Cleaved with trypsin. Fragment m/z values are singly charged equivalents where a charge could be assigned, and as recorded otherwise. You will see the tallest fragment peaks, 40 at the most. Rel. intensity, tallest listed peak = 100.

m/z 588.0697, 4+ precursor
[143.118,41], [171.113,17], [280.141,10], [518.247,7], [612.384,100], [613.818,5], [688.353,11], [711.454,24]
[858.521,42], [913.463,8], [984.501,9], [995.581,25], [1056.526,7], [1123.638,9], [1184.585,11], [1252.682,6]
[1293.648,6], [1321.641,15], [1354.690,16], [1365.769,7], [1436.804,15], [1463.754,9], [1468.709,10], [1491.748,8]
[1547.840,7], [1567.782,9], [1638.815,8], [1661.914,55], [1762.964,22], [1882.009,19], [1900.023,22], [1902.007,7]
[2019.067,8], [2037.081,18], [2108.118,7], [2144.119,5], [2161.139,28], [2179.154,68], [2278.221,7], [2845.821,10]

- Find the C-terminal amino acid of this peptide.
  Arginine, written R.

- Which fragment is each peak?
  612.384 y5, 711.454 y6, 858.521 y7, 995.581 y8, 1123.638 y9, 1252.682 y10, 1365.769 y11, 1436.804 y12, 1661.914 y14, 1762.964 y15, 1900.023 y16, 2037.081 y17, 2108.118 y18, 2179.154 y19, 2278.221 y20, 171.113 b2, 688.353 b7, 913.463 b9, 984.501 b10, 613.818 b12^2, 1354.690 b13, 1491.748 b14, 1638.815 b15, 1547.840 y13-NH3, 1882.009 y16-H2O, 2019.067 y17-H2O, 2161.139 y19-H2O, 143.118 a2, 1463.754 a14, 280.141 AAH internal

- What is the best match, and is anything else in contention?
  AVAAHHTPQALEQHFVPLVQR
Assignment confidence: 99%
Runners-up: n/a